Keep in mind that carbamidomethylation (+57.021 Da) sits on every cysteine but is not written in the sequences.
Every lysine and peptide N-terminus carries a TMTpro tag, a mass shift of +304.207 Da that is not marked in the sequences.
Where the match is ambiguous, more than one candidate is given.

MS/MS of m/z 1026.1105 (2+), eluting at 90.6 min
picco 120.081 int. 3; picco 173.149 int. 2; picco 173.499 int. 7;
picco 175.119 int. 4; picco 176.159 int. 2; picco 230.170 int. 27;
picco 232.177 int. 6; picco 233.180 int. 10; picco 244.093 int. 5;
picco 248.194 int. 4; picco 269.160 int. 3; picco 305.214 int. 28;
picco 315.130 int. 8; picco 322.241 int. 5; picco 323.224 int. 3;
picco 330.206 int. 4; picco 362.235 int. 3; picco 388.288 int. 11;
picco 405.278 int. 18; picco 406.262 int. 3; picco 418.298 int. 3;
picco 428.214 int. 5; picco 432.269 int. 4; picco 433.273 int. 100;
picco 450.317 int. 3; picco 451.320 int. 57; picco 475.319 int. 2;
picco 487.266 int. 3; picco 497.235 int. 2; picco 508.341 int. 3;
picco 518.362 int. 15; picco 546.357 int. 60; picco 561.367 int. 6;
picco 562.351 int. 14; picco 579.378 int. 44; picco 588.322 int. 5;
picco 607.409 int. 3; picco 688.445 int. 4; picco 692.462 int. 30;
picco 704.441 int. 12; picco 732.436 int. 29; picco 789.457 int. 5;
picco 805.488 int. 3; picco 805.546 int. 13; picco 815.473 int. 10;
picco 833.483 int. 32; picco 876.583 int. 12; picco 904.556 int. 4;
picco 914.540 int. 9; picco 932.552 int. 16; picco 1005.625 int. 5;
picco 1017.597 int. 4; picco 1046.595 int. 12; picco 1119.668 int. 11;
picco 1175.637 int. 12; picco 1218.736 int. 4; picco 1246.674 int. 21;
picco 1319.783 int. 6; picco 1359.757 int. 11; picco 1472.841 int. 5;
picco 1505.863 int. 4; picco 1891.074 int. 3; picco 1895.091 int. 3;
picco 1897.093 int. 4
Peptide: QIWTVNEALIQK
Conf.: secure
Precursor mass error: -0.4 ppm
Bond coverage: 11 of 11
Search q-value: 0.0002
Precursor neutral mass: 2050.206 Da
Stretches of unproven order: none
Annotated peaks:
451.320	y1
579.378	y2
692.462	y3
805.546	y4
876.583	y5
1005.625	y6
1119.668	y7
1218.736	y8
1319.783	y9
1505.863	y10
433.273	b1
546.357	b2
732.436	b3
833.483	b4
932.552	b5
1046.595	b6
1175.637	b7
1246.674	b8
1359.757	b9
1472.841	b10
561.367	y2-H2O
562.351	y2-NH3
815.473	b4-H2O
914.540	b5-H2O
405.278	a1
518.362	a2
704.441	a3
805.488	a4
904.556	a5
1017.597	prec-NH3(2+)
244.093	int(NE)
315.130	int(NEA)
428.214	int(NEAL)
305.214	intact tag

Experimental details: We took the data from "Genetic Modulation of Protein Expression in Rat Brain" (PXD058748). In terms of species, the sample is from Rattus norvegicus. Protein digestion was performed with trypsin. Instrument: Orbitrap Fusion; fragmentation: HCD.